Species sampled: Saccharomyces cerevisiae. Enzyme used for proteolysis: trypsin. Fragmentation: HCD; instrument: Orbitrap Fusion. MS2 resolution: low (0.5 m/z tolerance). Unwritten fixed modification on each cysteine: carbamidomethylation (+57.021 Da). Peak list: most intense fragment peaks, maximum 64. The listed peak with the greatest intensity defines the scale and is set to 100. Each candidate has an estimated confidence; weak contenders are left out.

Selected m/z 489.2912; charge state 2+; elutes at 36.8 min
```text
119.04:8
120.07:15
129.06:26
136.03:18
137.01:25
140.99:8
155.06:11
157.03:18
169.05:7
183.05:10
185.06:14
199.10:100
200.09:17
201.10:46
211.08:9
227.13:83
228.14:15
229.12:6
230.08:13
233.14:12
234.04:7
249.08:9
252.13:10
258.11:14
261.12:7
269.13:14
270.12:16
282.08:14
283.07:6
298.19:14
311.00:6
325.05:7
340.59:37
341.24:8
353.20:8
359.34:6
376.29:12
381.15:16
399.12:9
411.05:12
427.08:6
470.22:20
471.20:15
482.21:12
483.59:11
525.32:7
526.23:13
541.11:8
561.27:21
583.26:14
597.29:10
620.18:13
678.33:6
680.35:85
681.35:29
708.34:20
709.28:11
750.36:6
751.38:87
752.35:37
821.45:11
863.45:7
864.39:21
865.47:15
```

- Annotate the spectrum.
  155.06 -> y1, 270.12 -> y2, 399.12 -> y3, 470.22 -> y4, 583.26 -> y5, 680.35 -> y6, 340.59 -> y6(2+), 751.38 -> y7, 376.29 -> y7(2+), 864.39 -> y8, 227.13 -> b2, 298.19 -> b3, 708.34 -> b7, 137.01 -> y1-H2O, 252.13 -> y2-H2O, 381.15 -> y3-H2O, 561.27 -> b6-H2O, 199.10 -> a2, 681.35 -> y6 iso1, 709.28 -> b7 iso1, 752.35 -> y7 iso1

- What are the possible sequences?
  ILAPLAEDK[+8.0142]
Confidence in the match: 99%
Could also be: none found

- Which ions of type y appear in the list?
  y1, y2, y3, y4, y5, y6, y7 and y8.

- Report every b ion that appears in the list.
  b2, b3 and b7.